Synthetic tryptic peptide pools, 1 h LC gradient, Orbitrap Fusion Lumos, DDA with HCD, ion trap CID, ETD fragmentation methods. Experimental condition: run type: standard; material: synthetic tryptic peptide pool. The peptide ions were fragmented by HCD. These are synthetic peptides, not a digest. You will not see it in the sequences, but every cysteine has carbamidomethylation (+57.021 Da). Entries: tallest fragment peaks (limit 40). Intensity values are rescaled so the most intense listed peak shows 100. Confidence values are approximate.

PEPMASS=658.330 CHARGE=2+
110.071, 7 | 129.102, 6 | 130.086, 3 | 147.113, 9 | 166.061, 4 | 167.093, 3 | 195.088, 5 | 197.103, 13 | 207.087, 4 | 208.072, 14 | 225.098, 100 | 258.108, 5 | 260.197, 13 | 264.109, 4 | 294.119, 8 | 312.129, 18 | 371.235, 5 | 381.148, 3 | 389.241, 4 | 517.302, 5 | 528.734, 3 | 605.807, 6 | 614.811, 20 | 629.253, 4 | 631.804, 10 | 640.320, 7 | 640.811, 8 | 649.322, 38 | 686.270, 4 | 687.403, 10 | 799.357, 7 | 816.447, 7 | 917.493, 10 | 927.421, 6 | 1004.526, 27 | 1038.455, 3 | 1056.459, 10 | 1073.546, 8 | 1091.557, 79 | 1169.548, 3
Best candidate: SHSSTEGLQELK (99%)
Chemical formula: C54H90N16O22; Theoretical neutral mass: 1314.6416 Da; Matched intensity: 89%; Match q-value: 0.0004; Precursor neutral mass: 1314.645 Da; Specificity: one end was not made by the enzyme; Residues the ladder does not order: none
Ion assignments:
m/z 110.071: immonium H
m/z 129.102: y1-H2O
m/z 130.086: y1-NH3
m/z 147.113: y1
m/z 197.103: a2
m/z 207.087: b2-H2O
m/z 225.098: b2
m/z 258.108: internal-QE
m/z 260.197: y2
m/z 294.119: b3-H2O
m/z 312.129: b3
m/z 371.235: y3-H2O
m/z 381.148: b4-H2O
m/z 389.241: y3
m/z 517.302: y4
m/z 528.734: b10²⁺
m/z 605.807: y11-H2O²⁺
m/z 614.811: y11²⁺
m/z 629.253: b6
m/z 649.322: prec-H2O²⁺
m/z 686.270: b7
m/z 687.403: y6
m/z 799.357: b8
m/z 816.447: y7
m/z 917.493: y8
m/z 927.421: b9
m/z 1004.526: y9
m/z 1038.455: b10-H2O
m/z 1056.459: b10
m/z 1073.546: y10-H2O
m/z 1091.557: y10
m/z 1169.548: b11